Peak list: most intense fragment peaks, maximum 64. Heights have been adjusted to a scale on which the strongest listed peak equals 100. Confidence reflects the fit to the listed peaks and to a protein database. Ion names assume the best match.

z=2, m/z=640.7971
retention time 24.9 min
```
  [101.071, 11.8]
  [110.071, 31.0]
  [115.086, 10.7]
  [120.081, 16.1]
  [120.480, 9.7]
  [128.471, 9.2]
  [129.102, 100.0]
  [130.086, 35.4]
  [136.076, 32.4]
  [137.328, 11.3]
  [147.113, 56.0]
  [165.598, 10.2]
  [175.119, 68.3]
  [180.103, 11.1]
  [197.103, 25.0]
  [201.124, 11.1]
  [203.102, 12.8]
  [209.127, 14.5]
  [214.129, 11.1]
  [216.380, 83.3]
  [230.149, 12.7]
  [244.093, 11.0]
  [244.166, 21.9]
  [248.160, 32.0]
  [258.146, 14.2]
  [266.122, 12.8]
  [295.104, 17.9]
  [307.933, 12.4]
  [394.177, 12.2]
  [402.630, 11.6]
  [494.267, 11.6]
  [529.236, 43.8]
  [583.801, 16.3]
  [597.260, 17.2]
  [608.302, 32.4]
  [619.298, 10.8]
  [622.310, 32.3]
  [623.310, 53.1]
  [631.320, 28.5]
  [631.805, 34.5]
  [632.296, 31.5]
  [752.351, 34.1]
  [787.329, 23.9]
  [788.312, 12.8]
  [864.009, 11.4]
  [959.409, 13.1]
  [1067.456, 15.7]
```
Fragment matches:
175.12: y1 +R
494.27: y4 +ATF
623.31: y5 +E
752.35: y6 +E
1067.46: y9 +AED
214.13: b2 +GR
529.24: b5 +AED
787.33: b7 +EE
959.41: b9 +AT
197.10: b2-17
632.30: parent-17^2
120.08: immonium F
What it could be:
  GRAEDEEATFR | 0.99
Modified residues: none | Molecular formula: C52H81N17O21 | Theoretical neutral mass: 1279.5793 Da | Precursor error: +0.3 ppm | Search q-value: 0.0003 | Precursor neutral mass: 1279.580 Da

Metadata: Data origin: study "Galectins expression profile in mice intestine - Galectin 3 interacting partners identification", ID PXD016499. Organism of origin: Mus musculus. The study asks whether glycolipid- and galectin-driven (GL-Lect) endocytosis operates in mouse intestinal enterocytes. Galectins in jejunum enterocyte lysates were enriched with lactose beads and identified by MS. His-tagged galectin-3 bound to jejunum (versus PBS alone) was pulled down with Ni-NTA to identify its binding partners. Sample details: strain: C57BL/6; material: jejunum enterocytes. Proteins were digested with trypsin. Ion dissociation was performed by HCD.